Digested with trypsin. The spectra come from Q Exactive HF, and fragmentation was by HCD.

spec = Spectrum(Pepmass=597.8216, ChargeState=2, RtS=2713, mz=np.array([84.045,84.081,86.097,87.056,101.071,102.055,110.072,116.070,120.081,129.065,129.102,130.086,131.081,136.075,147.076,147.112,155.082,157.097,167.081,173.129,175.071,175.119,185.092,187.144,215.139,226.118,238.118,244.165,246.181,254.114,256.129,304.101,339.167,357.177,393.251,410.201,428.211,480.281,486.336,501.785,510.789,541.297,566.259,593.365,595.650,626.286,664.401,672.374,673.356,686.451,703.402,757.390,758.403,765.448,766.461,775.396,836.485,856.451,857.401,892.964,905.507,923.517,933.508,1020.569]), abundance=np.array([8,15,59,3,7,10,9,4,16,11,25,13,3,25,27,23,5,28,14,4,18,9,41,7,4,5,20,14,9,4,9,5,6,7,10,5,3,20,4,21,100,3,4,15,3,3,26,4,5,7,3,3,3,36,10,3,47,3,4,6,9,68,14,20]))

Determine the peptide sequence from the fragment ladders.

The precursor's neutral mass is 1193.629 Da, given m/z 597.8216 and charge 2+.

We read the y series from the C-terminus, starting from water plus a proton (19.018):
y1 147.112: +128.094 = K
y2 246.181: +99.069 = V
y3 393.251: +147.070 = F
y4 480.281: +87.030 = S
y5 593.365: +113.084 = L/I
y6 664.401: +71.036 = A
y7 765.448: +101.047 = T
y8 836.485: +71.037 = A
y9 923.517: +87.032 = S
y10 1020.569: +97.052 = P
Subtract the last y ion from the whole peptide (MH+): 174.07 = a mass that would fit S + S

So far the sequence reads (174.07 Da)PSATALSFVK, with masses in place of the unread parts. Any L could be I.

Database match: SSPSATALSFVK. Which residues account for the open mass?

- SS: calculated 174.064, observed 174.07
Its calculated mass is 1193.629 Da, and the precursor gives 1193.629.

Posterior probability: 0.99
Peak assignments: y1 (147.112), y2 (246.181), y3 (393.251), y4 (480.281), y5 (593.365), y6 (664.401), y7 (765.448), y8 (836.485), y9 (923.517), y10 (1020.569), y10^2 (510.789), b2 (175.071), y1-18 (129.102), y1-17 (130.086), y9-18 (905.507), y10-18^2 (501.785), b3-18 (254.114), a2 (147.076), internal SP-28 (157.097), internal SP-18 (167.081), internal SP (185.092), internal PSA-18 (238.118), internal PSA (256.129), internal PSAT (357.177), internal PSATA (428.211), internal PSATAL (541.297), imm K-17 (84.081), imm L/I (86.097), imm F (120.081)